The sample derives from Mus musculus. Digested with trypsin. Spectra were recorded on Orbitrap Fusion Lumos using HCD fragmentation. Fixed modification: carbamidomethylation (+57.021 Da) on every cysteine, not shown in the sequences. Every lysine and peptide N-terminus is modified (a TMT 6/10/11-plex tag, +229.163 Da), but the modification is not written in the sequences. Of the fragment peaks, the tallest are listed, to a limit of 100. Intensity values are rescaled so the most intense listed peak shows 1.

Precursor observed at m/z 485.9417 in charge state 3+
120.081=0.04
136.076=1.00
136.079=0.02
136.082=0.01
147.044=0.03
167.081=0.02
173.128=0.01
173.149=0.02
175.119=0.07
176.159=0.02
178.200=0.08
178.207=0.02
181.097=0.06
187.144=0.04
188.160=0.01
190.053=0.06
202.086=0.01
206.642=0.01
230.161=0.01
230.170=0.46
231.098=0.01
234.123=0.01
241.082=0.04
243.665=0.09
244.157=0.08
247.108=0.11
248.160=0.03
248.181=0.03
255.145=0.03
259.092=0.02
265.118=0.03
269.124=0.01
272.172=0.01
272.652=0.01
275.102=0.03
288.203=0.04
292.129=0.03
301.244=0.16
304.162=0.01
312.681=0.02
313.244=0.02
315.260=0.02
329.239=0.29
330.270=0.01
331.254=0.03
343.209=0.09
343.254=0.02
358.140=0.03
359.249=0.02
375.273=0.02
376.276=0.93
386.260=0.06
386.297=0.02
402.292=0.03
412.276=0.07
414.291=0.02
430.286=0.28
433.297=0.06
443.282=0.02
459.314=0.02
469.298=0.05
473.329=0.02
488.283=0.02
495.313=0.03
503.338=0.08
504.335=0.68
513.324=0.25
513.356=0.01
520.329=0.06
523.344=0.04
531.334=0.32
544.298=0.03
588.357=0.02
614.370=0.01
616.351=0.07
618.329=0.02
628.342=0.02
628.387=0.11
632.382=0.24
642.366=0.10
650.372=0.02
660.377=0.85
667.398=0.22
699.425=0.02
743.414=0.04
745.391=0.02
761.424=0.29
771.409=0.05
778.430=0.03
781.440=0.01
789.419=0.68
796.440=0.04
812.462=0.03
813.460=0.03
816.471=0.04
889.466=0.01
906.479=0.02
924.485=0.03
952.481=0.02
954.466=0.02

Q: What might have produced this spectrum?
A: VTTEEYQK 99%

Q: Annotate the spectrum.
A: 136.08 (immonium Y); 230.17 (tag ion); 231.10 (internal-TE); 241.08 (internal-EE-H2O); 244.16 (y2-NH3 2+); 259.09 (internal-EE); 292.13 (internal-YQ); 301.24 (a1); 329.24 (b1); 359.25 (y1-NH3); 376.28 (y1); 402.29 (a2); 412.28 (b2-H2O); 430.29 (b2); 503.34 (a3); 504.34 (y2); 513.32 (b3-H2O); 531.33 (b3); 632.38 (a4); 642.37 (b4-H2O); 650.37 (y3-NH3); 660.38 (b4); 667.40 (y3); 761.42 (a5); 771.41 (b5-H2O); 778.43 (y4-H2O); 789.42 (b5); 796.44 (y4); 924.49 (a6); 952.48 (b6)

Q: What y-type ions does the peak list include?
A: y1, y2, y3 and y4.